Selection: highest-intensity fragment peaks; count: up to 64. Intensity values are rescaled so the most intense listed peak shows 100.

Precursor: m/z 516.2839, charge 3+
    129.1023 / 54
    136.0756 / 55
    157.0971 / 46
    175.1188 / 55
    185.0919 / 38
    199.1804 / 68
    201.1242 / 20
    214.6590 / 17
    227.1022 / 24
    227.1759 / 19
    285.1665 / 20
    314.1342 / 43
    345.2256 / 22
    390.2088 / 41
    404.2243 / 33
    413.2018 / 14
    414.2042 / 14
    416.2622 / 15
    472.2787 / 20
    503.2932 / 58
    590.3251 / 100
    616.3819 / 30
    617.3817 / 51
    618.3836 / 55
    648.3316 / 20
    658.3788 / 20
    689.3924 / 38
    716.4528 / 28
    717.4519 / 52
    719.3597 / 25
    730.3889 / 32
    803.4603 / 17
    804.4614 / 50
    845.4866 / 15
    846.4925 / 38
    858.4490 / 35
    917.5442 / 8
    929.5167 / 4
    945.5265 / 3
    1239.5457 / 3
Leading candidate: VERLTMQVSSLQR
Chance of being right: 0.99
Elemental formula: C64H115N21O21S | Precursor mass error: +0.1 ppm | Intensity explained: 29% | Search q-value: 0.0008 | From protein: Protein DEK (Dek, Q7TNV0) | Protein positions: 67-79 | Organism: Mus musculus
Annotation: y1 at 175.1188 | a2 at 201.1242 | y2-H2O at 285.1665 | y3 at 416.2622 | y4 at 503.2932 | y5 at 590.3251 | y6 at 689.3924 | b6 at 730.3889 | b7 at 858.4490

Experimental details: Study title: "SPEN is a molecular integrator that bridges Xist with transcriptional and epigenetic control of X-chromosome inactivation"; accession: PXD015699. The material is from Mus musculus. Sample details: material: nuclear extract; extract: GFP-trap immunoprecipitate. Enzyme: trypsin. Instrument: Q Exactive HF-X (fragmentation by HCD).